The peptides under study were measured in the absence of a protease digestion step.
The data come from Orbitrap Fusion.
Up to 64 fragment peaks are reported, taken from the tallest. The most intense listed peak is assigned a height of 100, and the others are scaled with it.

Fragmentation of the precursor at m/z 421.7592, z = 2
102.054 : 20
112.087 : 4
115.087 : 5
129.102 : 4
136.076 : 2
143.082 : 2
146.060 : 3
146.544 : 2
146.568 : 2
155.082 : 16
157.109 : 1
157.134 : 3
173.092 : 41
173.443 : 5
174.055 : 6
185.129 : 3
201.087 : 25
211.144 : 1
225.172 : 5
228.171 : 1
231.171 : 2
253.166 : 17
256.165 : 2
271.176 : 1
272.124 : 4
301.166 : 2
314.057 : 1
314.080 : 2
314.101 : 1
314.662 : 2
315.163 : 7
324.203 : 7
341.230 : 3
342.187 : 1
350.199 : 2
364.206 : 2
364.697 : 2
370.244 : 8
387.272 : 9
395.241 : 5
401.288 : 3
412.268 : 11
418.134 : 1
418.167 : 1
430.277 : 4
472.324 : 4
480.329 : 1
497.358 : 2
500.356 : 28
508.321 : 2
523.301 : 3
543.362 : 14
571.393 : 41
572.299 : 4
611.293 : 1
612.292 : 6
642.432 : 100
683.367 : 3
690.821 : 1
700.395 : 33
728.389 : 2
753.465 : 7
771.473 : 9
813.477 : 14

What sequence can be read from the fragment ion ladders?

The precursor appears at m/z 421.7592 with charge 2+; its neutral mass is 841.504 Da.

y ladder as read from the C-terminus, with water plus a proton (19.018) as the base:
y2 231.171: +212.153 = a gap that may be L/I + V (this step gives no order)
y3 387.272: +156.101 = R
y4 500.356: +113.084 = L/I
y5 571.393: +71.037 = A
y6 642.432: +71.039 = A
y7 771.473: +129.041 = E
Gap from the last y ion to MH+: 71.04 = A

The b-ion series, read from the N-terminus, with a start of 1.007 (one proton):
b2 201.087: +200.080 = a gap that may be A + E, or C + P (this step gives no order)
b3 272.124: +71.037 = A

What the steps support is AEAALR[212.153 Da]; they leave the rest open. Any L could be I.

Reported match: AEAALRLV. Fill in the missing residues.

212.153 = LV (calculated 212.152)
Its calculated mass is 841.502 Da, and the precursor gives 841.504.

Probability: 99%
Marked peaks:
mz,ion
102.054,imm E
112.087,imm R-NH3
115.087,int(AA-CO)
143.082,int(AA)
157.134,int(AL-CO)
173.092,a2+
185.129,int(AL)
201.087,b2+
231.171,y2+
256.165,int(AAL)
272.124,b3+
341.230,int(ALR)
370.244,y3-NH3+
387.272,y3+
412.268,int(AALR)
500.356,y4+
571.393,y5+
642.432,y6+
753.465,y7-H2O+
771.473,y7+